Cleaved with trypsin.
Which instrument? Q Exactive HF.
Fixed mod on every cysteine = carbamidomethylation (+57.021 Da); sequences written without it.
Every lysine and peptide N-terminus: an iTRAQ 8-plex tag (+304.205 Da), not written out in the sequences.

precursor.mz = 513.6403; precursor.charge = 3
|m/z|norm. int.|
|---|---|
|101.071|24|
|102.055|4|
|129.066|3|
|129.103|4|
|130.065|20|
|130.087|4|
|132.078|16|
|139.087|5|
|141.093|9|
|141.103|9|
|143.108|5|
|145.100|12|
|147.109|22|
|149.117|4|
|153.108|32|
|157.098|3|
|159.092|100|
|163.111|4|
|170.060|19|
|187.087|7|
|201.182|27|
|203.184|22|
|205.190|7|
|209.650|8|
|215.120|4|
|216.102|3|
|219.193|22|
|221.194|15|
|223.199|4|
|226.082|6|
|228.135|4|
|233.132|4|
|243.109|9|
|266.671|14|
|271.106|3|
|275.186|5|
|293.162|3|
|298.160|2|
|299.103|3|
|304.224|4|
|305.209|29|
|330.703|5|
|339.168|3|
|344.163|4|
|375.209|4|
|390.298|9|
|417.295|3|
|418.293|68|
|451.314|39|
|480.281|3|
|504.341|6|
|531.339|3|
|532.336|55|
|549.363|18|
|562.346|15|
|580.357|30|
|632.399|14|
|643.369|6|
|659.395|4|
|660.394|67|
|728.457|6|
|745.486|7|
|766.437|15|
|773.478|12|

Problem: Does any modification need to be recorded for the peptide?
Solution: None.

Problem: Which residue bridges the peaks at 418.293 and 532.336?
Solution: The match is asparagine (N): gap 114.043, residue mass 114.043.

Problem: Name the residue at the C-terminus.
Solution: Lysine, symbol K.

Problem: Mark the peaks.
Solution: Imm-Q 101.071, Imm-E 102.055, Imm-W 159.092, internal-NQ 243.109, intact tag 305.209, y3-NH3++ 375.209, a1+ 390.298, b1+ 418.293, y1+ 451.314, a2+ 504.341, b2+ 532.336, y2-H2O+ 562.346, y2+ 580.357, a3+ 632.399, b3-NH3+ 643.369, b3+ 660.394, a4+ 745.486, y3+ 766.437, b4+ 773.478

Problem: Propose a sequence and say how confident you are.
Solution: LNQLWEK
Posterior probability: 99%
Could also be: n/a

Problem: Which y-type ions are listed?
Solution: y1, y2 and y3.

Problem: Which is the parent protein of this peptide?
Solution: LDL receptor related protein associated protein 1 (A0A8C2RAK0), residues 61 to 67 (not unique: other genes encoding it, 1).